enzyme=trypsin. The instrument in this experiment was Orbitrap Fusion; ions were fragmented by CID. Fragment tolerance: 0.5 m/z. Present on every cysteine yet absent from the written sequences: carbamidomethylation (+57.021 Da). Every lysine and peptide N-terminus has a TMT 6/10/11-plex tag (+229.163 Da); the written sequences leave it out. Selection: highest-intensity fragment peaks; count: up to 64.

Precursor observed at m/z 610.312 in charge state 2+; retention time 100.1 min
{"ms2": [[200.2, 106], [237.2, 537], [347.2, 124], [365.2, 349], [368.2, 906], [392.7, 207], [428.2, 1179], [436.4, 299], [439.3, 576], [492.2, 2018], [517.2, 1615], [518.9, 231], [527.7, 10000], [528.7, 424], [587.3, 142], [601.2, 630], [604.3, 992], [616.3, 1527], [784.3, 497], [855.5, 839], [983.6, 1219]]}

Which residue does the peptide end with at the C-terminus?
Phenylalanine [F].

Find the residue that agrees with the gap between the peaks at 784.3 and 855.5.
The gap amounts to 71.2; the matching residue is alanine (A) at residue mass 71.0.

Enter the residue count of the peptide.
It has 10 residues.

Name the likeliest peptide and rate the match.
GDDVPAAQAF, 99%

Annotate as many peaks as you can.
237.2 [y2] | 347.2 [y3-H2O] | 365.2 [y3] | 436.4 [y4] | 517.2 [b3] | 587.3 [y6-NH3] | 601.2 [parent-H2O(2+)] | 604.3 [y6] | 616.3 [b4] | 784.3 [b6] | 855.5 [b7] | 983.6 [b8]